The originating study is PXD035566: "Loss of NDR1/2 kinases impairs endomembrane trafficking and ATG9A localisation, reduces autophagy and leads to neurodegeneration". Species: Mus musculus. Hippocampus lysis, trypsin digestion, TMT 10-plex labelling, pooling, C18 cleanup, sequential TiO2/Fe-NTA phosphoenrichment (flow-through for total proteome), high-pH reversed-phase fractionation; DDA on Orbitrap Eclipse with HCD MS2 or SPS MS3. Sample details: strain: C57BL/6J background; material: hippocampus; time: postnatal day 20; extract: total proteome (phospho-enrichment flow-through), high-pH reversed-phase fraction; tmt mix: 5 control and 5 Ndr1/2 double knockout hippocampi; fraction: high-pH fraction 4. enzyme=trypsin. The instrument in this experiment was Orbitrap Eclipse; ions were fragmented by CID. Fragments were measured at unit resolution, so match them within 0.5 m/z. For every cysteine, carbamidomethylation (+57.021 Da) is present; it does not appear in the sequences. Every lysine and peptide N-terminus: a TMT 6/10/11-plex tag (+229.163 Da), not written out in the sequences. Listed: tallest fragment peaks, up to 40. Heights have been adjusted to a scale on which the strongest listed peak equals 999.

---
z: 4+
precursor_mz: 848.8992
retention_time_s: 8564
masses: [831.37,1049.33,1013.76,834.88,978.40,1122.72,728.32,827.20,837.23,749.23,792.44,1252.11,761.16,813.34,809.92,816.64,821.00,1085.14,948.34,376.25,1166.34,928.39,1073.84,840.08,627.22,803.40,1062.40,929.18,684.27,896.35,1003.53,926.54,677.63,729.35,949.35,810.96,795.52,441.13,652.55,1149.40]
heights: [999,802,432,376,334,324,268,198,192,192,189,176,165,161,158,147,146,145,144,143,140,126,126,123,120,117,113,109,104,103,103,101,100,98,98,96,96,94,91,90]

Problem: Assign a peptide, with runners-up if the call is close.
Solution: DIYQFLCNASEREVAAFSNGYTADHER
Assignment confidence: 0.99

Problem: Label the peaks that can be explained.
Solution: 1049.33 [b16++] | 1013.76 [b15++] | 978.40 [b14++] | 1122.72 [b17++] | 728.32 [y6] | 749.23 [b4] | 948.34 [y8] | 1166.34 [b18++] | 928.39 [b13++] | 627.22 [y5] | 1062.40 [y9] | 684.27 [y12++] | 896.35 [b5] | 729.35 [y6 isotope] | 949.35 [y8 isotope] | 795.52 [y21+++] | 441.13 [y3] | 1149.40 [y10]

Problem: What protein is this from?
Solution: Tumor necrosis factor receptor superfamily member 21 (Tnfrsf21, Q9EPU5), residues 432 to 458.